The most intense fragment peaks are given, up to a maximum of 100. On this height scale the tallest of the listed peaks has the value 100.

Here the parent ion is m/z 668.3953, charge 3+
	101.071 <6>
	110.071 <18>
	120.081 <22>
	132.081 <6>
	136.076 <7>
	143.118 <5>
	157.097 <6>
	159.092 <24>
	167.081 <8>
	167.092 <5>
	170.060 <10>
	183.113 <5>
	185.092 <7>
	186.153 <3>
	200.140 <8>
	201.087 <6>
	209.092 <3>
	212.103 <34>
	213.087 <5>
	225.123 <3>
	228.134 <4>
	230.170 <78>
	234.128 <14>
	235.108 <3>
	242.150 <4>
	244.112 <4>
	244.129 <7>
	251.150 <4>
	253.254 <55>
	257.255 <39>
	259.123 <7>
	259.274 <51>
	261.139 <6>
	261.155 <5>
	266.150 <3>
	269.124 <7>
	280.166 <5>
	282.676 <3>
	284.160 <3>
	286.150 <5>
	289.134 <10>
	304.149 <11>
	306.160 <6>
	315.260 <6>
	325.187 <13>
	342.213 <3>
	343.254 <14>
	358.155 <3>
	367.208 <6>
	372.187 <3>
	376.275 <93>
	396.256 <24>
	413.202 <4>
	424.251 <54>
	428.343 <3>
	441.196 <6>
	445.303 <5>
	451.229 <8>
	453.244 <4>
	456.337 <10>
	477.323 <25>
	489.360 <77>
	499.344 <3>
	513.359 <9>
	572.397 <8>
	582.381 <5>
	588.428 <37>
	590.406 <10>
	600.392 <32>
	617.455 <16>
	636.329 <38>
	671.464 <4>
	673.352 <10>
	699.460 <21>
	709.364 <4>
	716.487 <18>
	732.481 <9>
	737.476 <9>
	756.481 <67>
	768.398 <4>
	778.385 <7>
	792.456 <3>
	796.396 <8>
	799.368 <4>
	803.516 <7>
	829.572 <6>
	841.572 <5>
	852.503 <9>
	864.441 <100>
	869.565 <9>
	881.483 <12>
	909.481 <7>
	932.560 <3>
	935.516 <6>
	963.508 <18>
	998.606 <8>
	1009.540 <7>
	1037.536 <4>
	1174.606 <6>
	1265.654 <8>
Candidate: (+229.16)-H(+57.02)PDIDVPNLQVIK(+229.16) (90%)
Modifications: a TMT 6/10/11-plex tag on the N-terminus, carbamidomethylation on H1 and a TMT 6/10/11-plex tag on K13 | Formula: C85[13C]8H153N21[15N]2O25 | Calculated mass: 2002.1617 Da | Intensity explained: 44% | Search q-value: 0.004 | Precursor neutral mass: 2002.164 Da | Order taken from the database: I4-D5, P7-N8
Marked peaks:
m/z 864.44: b5+
m/z 376.28: y1+
m/z 230.17: intact tag
m/z 489.36: y2+
m/z 424.25: b1+
m/z 636.33: b3+
m/z 588.43: y3+
m/z 396.26: a1+
m/z 699.46: y4-NH3+
m/z 963.51: b6+
m/z 110.07: immonium H
m/z 716.49: y4+
m/z 325.19: PNL internal
m/z 1174.61: b8+
m/z 829.57: y5+
m/z 101.07: immonium Q
m/z 935.52: a6+
m/z 441.20: PDID internal
m/z 261.16: b2++
m/z 453.24: PNLQ internal

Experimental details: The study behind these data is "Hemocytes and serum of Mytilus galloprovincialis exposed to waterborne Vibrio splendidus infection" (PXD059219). The sample material stems from Mytilus galloprovincialis. The sample: run type: fraction series; material: hemocytes; tmt mix: 5 control and 5 Vibrio splendidus infected pools; fraction: high pH fraction 5. Proteolysis: trypsin. Measurements were performed with LTQ Orbitrap Elite as the instrument.